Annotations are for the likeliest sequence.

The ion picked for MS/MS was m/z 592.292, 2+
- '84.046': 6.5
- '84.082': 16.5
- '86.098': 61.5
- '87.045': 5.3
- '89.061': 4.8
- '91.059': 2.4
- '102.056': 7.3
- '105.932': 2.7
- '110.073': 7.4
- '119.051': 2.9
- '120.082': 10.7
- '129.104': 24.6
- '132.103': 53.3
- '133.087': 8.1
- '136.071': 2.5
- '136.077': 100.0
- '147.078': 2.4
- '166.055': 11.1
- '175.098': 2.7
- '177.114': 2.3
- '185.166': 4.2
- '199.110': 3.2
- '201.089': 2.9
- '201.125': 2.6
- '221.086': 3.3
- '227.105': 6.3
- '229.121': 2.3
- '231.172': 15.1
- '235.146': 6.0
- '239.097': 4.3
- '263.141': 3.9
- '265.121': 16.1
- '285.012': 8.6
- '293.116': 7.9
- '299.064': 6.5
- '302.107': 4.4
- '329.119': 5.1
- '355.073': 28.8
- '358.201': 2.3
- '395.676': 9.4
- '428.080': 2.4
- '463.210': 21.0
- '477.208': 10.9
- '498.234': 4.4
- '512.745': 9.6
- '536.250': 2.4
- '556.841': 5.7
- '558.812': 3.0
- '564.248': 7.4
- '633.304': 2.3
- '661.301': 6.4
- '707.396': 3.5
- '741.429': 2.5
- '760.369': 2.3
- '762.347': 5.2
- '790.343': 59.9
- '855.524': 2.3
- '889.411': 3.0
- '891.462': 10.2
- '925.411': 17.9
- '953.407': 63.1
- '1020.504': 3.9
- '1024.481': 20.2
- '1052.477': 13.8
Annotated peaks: 132.10 -> y1 | 231.17 -> y2 | 891.46 -> y7 | 1020.50 -> y8 | 293.12 -> b2 | 564.25 -> b4 | 661.30 -> b5 | 790.34 -> b6 | 395.68 -> b6++ | 953.41 -> b7 | 477.21 -> b7++ | 1052.48 -> b8 | 265.12 -> a2 | 536.25 -> a4 | 633.30 -> a5 | 762.35 -> a6 | 925.41 -> a7 | 1024.48 -> a8 | 199.11 -> internal-PE-CO | 227.11 -> internal-PE | 235.15 -> internal-YV-CO | 263.14 -> internal-YV | 498.23 -> internal-EDRP | 84.05 -> imm(E-H2O) | 86.10 -> imm(L/I) | 102.06 -> imm(E) | 136.08 -> imm(Y)
Best candidate: YEDRPEYVL (confidence 0.99)
Share of listed intensity explained: 69% | Bond coverage: 7 of 8 | Source protein: Cadherin EGF LAG seven-pass G-type receptor 2 (CELSR2, Q9HCU4) | Residues: 986-994 | Organism: Homo sapiens | Order not shown by the fragments: D3-R4

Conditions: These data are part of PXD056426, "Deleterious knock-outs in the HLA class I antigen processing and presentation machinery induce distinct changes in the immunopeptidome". The sample derives from Homo sapiens. Experimental condition: strain: HAP1; material: cultured cells; extract: HLA class I immunopeptides (W6/32 immunoprecipitation). Measurement was carried out with no protease digestion. Tandem mass spectra were obtained on Q Exactive HF by means of HCD fragmentation.